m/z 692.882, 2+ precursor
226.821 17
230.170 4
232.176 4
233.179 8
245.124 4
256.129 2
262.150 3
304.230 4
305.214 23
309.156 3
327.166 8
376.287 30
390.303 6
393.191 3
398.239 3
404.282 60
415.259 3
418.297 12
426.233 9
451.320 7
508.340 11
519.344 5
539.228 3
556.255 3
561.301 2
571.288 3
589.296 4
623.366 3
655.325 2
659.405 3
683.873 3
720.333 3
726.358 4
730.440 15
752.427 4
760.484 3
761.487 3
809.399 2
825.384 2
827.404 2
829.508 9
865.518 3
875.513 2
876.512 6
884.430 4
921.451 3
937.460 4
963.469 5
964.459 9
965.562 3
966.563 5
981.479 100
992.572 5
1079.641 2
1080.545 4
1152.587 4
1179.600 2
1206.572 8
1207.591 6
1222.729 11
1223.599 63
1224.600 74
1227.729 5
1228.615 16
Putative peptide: [TMTpro]-VPGTAVYMSR
Chance of being right: 99%
Matched intensity: 49%; Measured neutral mass: 1383.749 Da; Order not fixed by the main ion series: S9-R10
Peaks accounted for:
m/z 245.124: y2-NH3
m/z 256.129: int PGT
m/z 262.150: y2
m/z 305.214: whole tag
m/z 327.166: int PGTA
m/z 376.287: a1
m/z 393.191: y3
m/z 404.282: b1
m/z 426.233: int PGTAV
m/z 539.228: y4-NH3
m/z 556.255: y4
m/z 589.296: int PGTAVY
m/z 655.325: y5
m/z 659.405: b4
m/z 683.873: prec-H2O++
m/z 726.358: y6
m/z 730.440: b5
m/z 809.399: y7-H2O
m/z 827.404: y7
m/z 829.508: b6
m/z 884.430: y8
m/z 963.469: y9-H2O
m/z 964.459: y9-NH3
m/z 981.479: y9
m/z 992.572: b7

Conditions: Peptides were generated by digestion with trypsin. Spectra from Orbitrap Fusion Lumos.